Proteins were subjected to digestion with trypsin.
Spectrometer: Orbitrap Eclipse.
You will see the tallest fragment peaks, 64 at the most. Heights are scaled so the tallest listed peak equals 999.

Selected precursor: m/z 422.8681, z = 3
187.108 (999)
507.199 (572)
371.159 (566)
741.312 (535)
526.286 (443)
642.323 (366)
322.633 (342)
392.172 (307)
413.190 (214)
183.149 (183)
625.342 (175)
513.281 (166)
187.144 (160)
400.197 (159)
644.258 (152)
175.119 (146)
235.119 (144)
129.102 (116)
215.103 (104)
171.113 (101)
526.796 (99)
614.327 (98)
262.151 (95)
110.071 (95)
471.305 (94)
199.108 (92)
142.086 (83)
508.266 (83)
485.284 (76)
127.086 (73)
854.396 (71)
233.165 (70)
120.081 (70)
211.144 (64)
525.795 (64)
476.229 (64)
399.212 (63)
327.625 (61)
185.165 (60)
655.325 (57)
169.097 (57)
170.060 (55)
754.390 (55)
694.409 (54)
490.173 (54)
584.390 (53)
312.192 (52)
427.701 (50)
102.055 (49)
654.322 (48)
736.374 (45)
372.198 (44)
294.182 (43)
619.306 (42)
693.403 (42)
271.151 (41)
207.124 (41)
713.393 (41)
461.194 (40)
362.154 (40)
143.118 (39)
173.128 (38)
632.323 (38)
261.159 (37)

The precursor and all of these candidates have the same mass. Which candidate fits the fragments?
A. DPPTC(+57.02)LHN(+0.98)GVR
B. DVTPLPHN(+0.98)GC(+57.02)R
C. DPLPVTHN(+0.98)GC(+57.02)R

Best fit: B
Count of matched b and y ions: 1 for A, 12 for B and 5 for C.

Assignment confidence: 99%
Fragment assignments: 110.07 (immonium H), 171.11 (TP-CO internal), 175.12 (y1), 183.15 (PL-CO internal), 187.11 (a2), 199.11 (TP internal), 207.12 (PH-CO internal), 211.14 (PL internal), 215.10 (b2), 235.12 (PH internal), 294.18 (TPL-H2O internal), 312.19 (TPL internal), 322.63 (y5++), 371.16 (y6++), 392.17 (y3), 427.70 (y7++), 476.23 (y8++), 490.17 (y4-NH3), 507.20 (y4), 526.29 (b5), 644.26 (y5), 741.31 (y6), 854.40 (y7)